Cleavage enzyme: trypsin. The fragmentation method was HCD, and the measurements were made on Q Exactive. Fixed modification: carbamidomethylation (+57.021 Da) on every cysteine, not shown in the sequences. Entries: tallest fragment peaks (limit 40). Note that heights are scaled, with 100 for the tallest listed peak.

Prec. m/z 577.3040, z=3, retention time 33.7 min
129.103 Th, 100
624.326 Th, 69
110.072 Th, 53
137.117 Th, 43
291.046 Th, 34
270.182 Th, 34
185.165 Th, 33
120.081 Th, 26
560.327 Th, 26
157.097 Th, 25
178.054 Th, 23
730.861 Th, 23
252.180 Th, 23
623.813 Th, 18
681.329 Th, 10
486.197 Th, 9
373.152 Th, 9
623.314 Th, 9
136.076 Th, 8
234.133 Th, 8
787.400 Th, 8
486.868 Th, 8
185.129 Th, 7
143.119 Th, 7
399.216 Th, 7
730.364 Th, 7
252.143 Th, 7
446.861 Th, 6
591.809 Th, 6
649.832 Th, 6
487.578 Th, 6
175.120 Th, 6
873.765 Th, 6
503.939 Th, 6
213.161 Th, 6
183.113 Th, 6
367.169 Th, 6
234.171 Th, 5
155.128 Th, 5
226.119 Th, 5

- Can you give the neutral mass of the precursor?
  By the relation M = (m/z − 1.00728) × 3, M is 1728.890 Da.

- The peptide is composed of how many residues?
  Residues: 15.

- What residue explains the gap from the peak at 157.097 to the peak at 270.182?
  The interval measures 113.085 and matches leucine or isoleucine (L/I), residue mass 113.084.

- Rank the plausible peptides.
  - GVIVDK[Label:13C(6)15N(2)]DFSHPQM[Oxidation]PK[Label:13C(6)15N(2)] (confident)

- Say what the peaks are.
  [(155.128, "y1"), (252.180, "y2"), (399.216, "y3"), (624.326, "y5"), (623.813, "y10^2"), (681.329, "y11^2"), (730.861, "y12^2"), (487.578, "y12^3"), (787.400, "y13^2"), (157.097, "b2"), (270.182, "b3"), (137.117, "y1-18"), (234.171, "y2-18"), (560.327, "y5-64"), (129.103, "a2"), (185.165, "internal VI-28"), (213.161, "internal VI"), (226.119, "internal PQ"), (252.143, "internal DK[Label:13C(6)15N(2)]"), (367.169, "internal DK[Label:13C(6)15N(2)]D"), (373.152, "internal PQM[Oxidation]"), (110.072, "Imm-H"), (120.081, "Imm-F")]